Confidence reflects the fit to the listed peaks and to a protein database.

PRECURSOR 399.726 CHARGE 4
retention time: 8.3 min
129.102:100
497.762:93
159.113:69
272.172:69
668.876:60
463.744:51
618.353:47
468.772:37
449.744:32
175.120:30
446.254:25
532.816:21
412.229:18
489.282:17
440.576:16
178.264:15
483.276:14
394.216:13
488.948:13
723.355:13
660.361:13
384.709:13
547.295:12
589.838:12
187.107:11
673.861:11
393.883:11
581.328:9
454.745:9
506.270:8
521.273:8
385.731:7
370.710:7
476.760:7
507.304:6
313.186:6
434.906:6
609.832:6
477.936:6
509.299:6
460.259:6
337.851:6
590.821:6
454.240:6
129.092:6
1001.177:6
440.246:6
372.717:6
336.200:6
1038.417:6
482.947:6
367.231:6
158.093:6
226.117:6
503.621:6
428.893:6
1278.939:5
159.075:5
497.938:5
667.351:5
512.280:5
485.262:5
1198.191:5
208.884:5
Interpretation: MKTGNKIRYNSKR (0.99)
Mods: none; Share of listed intensity explained: 32%; Cleavages seen: 9 of 12; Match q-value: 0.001; Neutral mass: 1594.875 Da; Residues whose order the peaks leave open: Y9-K12
Explained peaks: y11 2+ = 668.876, y10 2+ = 618.353, y7 2+ = 468.772, y1 = 175.120, y11 3+ = 446.254, y8 2+ = 532.816, y6 2+ = 412.229, y12 3+ 13C = 489.282, y12 3+ = 488.948, b6 = 660.361, int(IRYN) = 547.295, y9 2+ = 589.838, y9-NH3 2+ = 581.328, y10-NH3 2+ = 609.832, y7-NH3 2+ = 460.259, y1-NH3 = 158.093, y5 = 667.351

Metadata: Organism of origin: Homo sapiens. The sample: clinical group: acute myeloid leukemia; extract: HLA-bound peptides (immunoprecipitation). Measurement was carried out with no protease digestion. Fragmentation technique: HCD.